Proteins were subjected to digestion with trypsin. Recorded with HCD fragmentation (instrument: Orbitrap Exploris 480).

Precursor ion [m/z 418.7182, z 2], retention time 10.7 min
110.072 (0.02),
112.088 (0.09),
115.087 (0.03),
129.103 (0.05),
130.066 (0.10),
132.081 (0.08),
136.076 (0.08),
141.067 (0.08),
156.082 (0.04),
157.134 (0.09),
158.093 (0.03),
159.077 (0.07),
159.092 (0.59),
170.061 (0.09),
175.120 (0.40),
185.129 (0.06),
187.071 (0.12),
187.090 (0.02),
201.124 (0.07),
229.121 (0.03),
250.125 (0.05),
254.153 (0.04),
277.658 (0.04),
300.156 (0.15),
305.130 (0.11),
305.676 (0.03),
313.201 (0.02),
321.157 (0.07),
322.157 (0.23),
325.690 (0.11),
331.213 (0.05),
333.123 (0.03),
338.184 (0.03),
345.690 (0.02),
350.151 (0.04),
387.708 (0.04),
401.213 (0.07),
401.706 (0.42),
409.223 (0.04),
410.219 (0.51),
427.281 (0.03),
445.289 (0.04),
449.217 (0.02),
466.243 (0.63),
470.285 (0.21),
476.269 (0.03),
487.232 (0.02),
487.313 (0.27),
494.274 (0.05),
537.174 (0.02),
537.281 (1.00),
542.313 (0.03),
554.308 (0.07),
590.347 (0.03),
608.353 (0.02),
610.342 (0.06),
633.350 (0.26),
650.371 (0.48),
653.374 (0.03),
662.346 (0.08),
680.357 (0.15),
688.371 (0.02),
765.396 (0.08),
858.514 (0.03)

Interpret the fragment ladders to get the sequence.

Precursor neutral mass is 835.422 Da (m/z 418.7182, charge state 2+).

y series, read from the C-terminus, starting from water plus a proton (19.018):
y1 175.120: +156.102 = R
y2 338.184: +163.064 = Y
y3 409.223: +71.039 = A
y4 466.243: +57.020 = G
y5 537.281: +71.038 = A
y6 650.371: +113.090 = L/I
y7 765.396: +115.025 = D
From the end of the y ladder to the whole peptide (MH+): 71.03 = A

b series from the N-terminal end, starting value H+ (1.007):
b(n) 187.071: +186.064 = a gap consistent with W, or A + D, or E + G
b(n) 300.156: +113.085 = L/I

matched_peptide = ADIAGAYR; calculated_mass = 835.419 Da. The steps do not tell L from I, so the letters chosen there are not shown by the ladders.

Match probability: 0.99
Peaks accounted for:
Imm-R-NH3 112.088
Imm-Y 136.076
int(IA-CO) 157.134
y1-NH3 158.093
a2 159.077
y1 175.120
int(IA) 185.129
b2 187.071
int(DI-CO) 201.124
int(DI) 229.121
b3 300.156
y2-NH3 321.157
y6 2+ 325.690
y2 338.184
y3 409.223
y4-NH3 449.217
y4 466.243
y5 537.281
y6-NH3 633.350
y6 650.371
y7 765.396